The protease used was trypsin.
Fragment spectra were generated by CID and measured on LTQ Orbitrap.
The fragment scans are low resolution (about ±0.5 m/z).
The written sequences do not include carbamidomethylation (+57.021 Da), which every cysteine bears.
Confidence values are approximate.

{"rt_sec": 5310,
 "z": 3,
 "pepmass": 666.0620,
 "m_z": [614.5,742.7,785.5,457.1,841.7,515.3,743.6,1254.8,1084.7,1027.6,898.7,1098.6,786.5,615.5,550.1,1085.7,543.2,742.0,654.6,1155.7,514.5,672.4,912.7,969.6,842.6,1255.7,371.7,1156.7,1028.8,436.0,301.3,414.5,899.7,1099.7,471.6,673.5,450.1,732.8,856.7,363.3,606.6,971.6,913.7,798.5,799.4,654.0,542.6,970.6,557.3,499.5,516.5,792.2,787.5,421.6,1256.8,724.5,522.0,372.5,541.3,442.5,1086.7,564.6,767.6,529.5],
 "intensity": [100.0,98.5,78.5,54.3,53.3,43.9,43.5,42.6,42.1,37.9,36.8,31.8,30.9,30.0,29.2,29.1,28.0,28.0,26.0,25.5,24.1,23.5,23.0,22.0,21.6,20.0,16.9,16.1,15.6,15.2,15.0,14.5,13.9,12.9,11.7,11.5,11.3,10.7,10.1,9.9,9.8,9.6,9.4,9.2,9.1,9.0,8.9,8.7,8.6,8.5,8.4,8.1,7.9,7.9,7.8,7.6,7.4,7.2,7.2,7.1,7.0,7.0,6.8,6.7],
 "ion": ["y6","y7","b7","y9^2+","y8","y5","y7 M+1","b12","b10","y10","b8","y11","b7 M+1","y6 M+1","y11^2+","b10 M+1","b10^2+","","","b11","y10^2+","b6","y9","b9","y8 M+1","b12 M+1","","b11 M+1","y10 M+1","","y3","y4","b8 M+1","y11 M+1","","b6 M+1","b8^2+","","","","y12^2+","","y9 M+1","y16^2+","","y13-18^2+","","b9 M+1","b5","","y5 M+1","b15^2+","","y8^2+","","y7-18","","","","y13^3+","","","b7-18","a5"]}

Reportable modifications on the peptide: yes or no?
No.

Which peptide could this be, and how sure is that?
{"MLRGVDILADAVKVTLGPK": "99%"}